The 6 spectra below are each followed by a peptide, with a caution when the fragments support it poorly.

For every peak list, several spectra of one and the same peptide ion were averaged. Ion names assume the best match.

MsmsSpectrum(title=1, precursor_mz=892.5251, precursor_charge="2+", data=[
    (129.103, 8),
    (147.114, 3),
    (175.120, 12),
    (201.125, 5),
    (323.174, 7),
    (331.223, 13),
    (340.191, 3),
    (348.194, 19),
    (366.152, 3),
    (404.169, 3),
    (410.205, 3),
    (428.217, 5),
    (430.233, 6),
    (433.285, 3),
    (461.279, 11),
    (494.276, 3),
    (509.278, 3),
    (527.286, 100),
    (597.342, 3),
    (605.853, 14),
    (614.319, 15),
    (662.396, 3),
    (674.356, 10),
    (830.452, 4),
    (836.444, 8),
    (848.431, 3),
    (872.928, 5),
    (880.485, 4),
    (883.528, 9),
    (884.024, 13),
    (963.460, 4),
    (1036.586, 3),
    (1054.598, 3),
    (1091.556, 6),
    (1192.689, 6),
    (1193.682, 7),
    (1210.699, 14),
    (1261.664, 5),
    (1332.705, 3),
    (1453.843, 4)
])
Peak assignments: {"y1": 175.120, "y2": 331.223, "y10": 1210.699, "y10++": 605.853, "y11++": 662.396, "b2": 201.125, "b3": 348.194, "b4": 461.279, "b13": 1453.843, "y10-H2O": 1192.689, "y10-NH3": 1193.682, "y10-NH3++": 597.342, "a4": 433.285, "precursor-H2O++": 883.528, "precursor-NH3++": 884.024}
Best hit: SIFILPPSKIELDRR (0.90)
Modifications: none; Calculated mass: 1783.0356 Da; Cleavages seen: 6 of 14; Residues the ladder does not order: S1-I2, P6-D13

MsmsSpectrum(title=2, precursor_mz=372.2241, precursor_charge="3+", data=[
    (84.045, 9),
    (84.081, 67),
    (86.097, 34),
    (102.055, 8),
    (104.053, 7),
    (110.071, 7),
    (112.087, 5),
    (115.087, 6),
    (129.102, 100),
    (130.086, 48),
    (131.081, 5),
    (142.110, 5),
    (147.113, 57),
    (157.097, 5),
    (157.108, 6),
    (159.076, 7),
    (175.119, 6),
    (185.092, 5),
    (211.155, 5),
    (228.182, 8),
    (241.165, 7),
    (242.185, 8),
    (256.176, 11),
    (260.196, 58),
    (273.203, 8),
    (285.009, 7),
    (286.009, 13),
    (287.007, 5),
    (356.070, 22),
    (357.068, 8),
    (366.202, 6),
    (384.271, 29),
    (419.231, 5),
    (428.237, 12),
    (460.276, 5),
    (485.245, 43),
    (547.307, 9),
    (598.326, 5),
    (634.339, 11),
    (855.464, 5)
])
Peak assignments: {"y1": 147.113, "y2": 260.196, "y4": 460.276, "y5": 547.307, "y6": 634.339, "y7++": 366.202, "b2": 256.176, "b3": 384.271, "b4++": 241.165, "b8": 855.464, "b8++": 428.237, "y1-H2O": 129.102, "y1-NH3": 130.086, "y2-H2O": 242.185, "b8-H2O++": 419.231, "a2": 228.182, "SA-CO internal": 131.081, "PS-CO internal": 157.097, "SA internal": 159.076, "PS internal": 185.092, "immonium E-H2O": 84.045, "immonium K-NH3": 84.081, "immonium L/I": 86.097, "immonium E": 102.055, "immonium R-NH3": 112.087}
Best hit: RVKPSSAELK (0.99)
Modifications: none; Calculated mass: 1113.6506 Da; Cleavages seen: 7 of 9; Residues the ladder does not order: R1-V2, A7-E8

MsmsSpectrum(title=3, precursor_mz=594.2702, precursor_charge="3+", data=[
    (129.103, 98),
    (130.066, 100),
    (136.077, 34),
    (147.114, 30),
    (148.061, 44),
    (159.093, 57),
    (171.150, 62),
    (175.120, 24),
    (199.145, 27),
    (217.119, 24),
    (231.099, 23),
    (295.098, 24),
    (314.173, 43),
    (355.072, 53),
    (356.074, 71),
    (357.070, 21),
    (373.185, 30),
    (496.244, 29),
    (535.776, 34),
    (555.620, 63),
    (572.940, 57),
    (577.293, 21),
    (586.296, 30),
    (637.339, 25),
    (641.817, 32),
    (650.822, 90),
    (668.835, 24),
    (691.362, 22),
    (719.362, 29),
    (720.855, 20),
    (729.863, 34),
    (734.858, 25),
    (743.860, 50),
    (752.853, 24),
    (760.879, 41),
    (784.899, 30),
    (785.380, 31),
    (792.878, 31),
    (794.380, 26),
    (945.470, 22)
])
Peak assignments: {"y1": 148.061, "y2": 295.098, "b3": 373.185, "b9++": 535.776, "b10++": 586.296, "b11++": 650.822, "b12++": 743.860, "y2-CH4SO": 231.099, "b10-H2O++": 577.293, "b11-H2O++": 641.817, "b12-H2O++": 734.858, "precursor-CH4SO+++": 572.940, "immonium W": 159.093}
Best hit: RTDKEGVFHTEWM(+15.99)E (0.90)
Modifications: oxidation on M13; Calculated mass: 1779.7886 Da; Cleavages seen: 6 of 13; Residues the ladder does not order: R1-D3, K4-H9

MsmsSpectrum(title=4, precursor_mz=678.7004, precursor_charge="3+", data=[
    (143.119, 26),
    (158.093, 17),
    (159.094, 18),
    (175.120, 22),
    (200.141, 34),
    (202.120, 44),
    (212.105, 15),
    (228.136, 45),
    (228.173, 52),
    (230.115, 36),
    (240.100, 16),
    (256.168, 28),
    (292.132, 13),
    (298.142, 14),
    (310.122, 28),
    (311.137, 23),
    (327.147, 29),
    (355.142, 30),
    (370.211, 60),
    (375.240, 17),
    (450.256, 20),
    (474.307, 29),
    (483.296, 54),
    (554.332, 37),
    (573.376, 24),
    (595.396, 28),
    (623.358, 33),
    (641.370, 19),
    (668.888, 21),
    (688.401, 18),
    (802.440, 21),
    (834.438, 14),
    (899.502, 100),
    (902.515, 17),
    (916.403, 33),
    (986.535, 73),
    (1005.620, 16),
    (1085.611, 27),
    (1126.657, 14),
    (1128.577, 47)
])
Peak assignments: {"y1": 175.120, "y5": 595.396, "y9": 1005.620, "b8": 916.403, "y1-NH3": 158.093}
Best hit: REVDETADLPAELPPLLR (0.60); else something unlisted (0.40)

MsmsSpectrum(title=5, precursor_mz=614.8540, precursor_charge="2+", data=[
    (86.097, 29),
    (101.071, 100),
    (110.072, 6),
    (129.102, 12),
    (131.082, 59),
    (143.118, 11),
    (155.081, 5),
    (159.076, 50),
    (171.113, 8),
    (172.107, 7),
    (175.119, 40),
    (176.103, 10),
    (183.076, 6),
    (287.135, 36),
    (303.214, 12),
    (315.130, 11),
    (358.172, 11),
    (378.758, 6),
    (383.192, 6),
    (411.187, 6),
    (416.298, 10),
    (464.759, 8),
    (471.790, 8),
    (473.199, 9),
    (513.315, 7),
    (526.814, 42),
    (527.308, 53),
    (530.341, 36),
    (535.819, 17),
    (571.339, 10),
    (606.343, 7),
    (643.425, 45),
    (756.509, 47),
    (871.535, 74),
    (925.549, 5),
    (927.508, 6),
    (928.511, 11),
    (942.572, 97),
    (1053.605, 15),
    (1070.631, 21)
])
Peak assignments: {"y1": 175.119, "y2": 303.214, "y3": 416.298, "y4": 530.341, "y5": 643.425, "y6": 756.509, "y6++": 378.758, "y7": 871.535, "y8": 942.572, "y8++": 471.790, "y9": 1070.631, "y9++": 535.819, "y10++": 571.339, "b2": 159.076, "b3": 287.135, "b4": 358.172, "b5": 473.199, "y4-NH3": 513.315, "y8-NH3": 925.549, "y9-NH3": 1053.605, "y9-H2O++": 526.814, "y9-NH3++": 527.308, "a2": 131.082, "precursor-NH3++": 606.343, "QAD internal": 315.130, "immonium L/I": 86.097, "immonium Q": 101.071}
Best hit: SAQADLLNLKR (0.99)
Modifications: none; Calculated mass: 1227.6935 Da; Cleavages seen: 10 of 10; Residues the ladder does not order: none

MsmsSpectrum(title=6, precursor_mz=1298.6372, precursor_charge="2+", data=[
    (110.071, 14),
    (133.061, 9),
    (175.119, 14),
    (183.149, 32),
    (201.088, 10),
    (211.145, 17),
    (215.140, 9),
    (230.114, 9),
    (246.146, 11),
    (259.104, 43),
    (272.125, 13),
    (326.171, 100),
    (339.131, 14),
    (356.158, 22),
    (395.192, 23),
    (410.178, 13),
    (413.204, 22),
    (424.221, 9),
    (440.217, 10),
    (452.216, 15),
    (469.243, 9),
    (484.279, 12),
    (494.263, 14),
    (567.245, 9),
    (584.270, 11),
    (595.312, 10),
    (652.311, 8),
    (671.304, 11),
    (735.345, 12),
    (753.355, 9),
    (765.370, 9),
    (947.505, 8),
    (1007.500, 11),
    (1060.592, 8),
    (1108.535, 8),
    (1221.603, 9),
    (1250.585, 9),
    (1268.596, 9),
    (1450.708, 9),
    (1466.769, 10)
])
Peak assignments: {"y1": 133.061, "y2": 246.146, "y14": 1466.769, "b3": 259.104, "b4": 356.158, "b5": 469.243, "b6": 584.270, "b7": 671.304, "b4-NH3": 339.131, "b5-NH3": 452.216, "b6-NH3": 567.245, "PLD internal": 326.171, "SHGQ internal": 410.178, "PLDS internal": 413.204, "NPLD internal": 440.217, "immonium H": 110.071}
Best hit: SGNPLDSVTQMGAQVSHGQLETILN (0.90)
Modifications: none; Calculated mass: 2595.2599 Da; Cleavages seen: 8 of 24; Residues the ladder does not order: S1-N3, V8-M11, G12-I23

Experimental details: The sample comes from Escherichia coli. Fragmentation was done with HCD.